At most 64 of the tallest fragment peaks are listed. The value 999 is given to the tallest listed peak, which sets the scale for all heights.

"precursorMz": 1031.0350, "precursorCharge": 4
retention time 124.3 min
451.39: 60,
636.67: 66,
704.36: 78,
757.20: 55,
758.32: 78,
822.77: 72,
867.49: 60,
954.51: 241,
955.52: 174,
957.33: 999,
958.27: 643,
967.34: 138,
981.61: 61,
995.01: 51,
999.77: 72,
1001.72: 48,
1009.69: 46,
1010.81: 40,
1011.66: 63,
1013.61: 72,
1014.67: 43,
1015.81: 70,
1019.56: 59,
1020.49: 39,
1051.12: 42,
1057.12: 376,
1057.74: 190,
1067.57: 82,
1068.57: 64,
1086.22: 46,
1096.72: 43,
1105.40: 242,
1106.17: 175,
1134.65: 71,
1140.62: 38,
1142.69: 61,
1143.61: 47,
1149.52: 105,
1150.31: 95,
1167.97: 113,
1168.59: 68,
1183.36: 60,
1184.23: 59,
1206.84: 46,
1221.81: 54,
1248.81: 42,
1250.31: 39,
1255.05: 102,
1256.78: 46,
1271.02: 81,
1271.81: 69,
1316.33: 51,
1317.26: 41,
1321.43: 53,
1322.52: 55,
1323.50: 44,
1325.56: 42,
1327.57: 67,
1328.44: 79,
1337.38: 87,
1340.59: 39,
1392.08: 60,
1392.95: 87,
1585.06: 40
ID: [TMTpro]-QPVTVTELVDSGILRPSTVNELESGQISYDEVGER (prob. 90%)
PTMs: a TMTpro tag on the N-terminus | Monoisotopic mass: 4120.1137 Da | Mass error: -0.7 ppm | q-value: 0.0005 | Protein match: Desmoplakin (DSP, P15924) | Position in protein: 2215-2249 | Organism: Homo sapiens | Neutral mass: 4120.111 Da
Matched peaks:
* 957.33 = b15++
* 1105.40 = y20++
* 954.51 = y8
* 955.52 = y8 M+1
* 1149.52 = b19++
* 1067.57 = y9
* 1271.02 = b21++
* 704.36 = y6
* 1327.57 = b22++
* 1068.57 = y9 M+1
* 1392.08 = b23++
* 867.49 = y7
* 1183.36 = y21++

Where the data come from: Species of origin: Homo sapiens. Experimental condition: strain: HEK293T; material: cultured cells; extract: AHA-labelled newly synthesized proteins, streptavidin enrichment. The digestion used trypsin. Mass spectrometer: Orbitrap Fusion Lumos. Fragmentation method: CID. Fragment tolerance: 0.5 m/z.